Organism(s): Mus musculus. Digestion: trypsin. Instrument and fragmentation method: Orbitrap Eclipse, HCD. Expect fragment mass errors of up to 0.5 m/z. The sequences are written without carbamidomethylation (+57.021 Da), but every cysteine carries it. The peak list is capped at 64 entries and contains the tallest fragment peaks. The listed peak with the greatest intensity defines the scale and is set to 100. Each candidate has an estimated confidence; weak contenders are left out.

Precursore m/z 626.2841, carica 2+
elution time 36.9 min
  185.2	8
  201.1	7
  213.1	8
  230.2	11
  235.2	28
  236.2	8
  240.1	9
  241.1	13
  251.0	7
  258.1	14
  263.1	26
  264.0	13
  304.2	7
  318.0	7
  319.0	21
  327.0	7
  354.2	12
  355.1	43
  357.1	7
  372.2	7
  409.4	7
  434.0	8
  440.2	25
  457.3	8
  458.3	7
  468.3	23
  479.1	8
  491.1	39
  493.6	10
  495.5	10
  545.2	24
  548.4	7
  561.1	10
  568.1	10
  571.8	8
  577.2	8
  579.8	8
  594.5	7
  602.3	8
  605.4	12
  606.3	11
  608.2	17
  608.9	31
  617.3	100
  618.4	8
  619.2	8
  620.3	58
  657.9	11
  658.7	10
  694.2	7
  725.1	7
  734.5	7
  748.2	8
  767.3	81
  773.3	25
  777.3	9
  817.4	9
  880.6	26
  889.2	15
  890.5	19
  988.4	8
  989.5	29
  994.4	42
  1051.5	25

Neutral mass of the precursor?
M = (m/z − 1.00728) × 2 = 1250.554 Da.

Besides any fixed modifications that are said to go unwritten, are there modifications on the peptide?
No.

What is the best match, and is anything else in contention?
QENLFEGDSGR, probability 99%

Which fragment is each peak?
a2 230.2; b2-18 240.1; b2-17 241.1; b2 258.1; y3 319.0; b3-18 354.2; b3-17 355.1; b3 372.2; y4 434.0; a4 457.3; b4-17 468.3; y5 491.1; y6-18 602.3; p-18^2 617.3; y6 620.3; y7 767.3; y9 994.4

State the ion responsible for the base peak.
m/z 617.3 is due to p-18^2, that is, the whole peptide after loss of water.

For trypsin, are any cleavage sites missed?
Zero.